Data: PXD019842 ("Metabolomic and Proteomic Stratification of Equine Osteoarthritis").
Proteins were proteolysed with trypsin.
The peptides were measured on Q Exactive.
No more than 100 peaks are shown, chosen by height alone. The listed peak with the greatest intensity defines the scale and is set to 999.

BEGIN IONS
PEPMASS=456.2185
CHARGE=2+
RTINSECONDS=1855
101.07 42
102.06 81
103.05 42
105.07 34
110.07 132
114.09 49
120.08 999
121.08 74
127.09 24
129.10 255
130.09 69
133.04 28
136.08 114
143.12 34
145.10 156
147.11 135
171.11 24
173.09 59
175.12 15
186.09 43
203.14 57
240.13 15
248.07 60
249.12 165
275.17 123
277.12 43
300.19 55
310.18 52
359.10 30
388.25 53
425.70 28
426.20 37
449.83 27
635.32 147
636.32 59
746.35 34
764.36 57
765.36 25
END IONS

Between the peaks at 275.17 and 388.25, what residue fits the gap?
The residue mass of leucine or isoleucine (L/I) is 113.08, which matches the gap of 113.08.

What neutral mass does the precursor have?
First m/z − 1.00728, then × 2: 910.422 Da.

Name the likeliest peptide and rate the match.
FESC(+57.02)LGAK (99%)

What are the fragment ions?
mz,ion
102.06,immonium E
120.08,immonium F
121.08,immonium F iso1
129.10,y1-H2O+
130.09,y1-NH3+
133.04,immonium C(cam)
143.12,int. LG-CO
147.11,y1+
171.11,int. LG
248.07,int. SC(+57.02)
249.12,a2+
275.17,y3+
277.12,b2+
388.25,y4+
635.32,y6+
636.32,y6+ iso1
746.35,y7-H2O+
764.36,y7+
765.36,y7+ iso1

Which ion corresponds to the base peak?
m/z 120.08: immonium F, the immonium ion of phenylalanine.

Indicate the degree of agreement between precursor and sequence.
Calculated m/z: 456.2182; error: +0.7 ppm.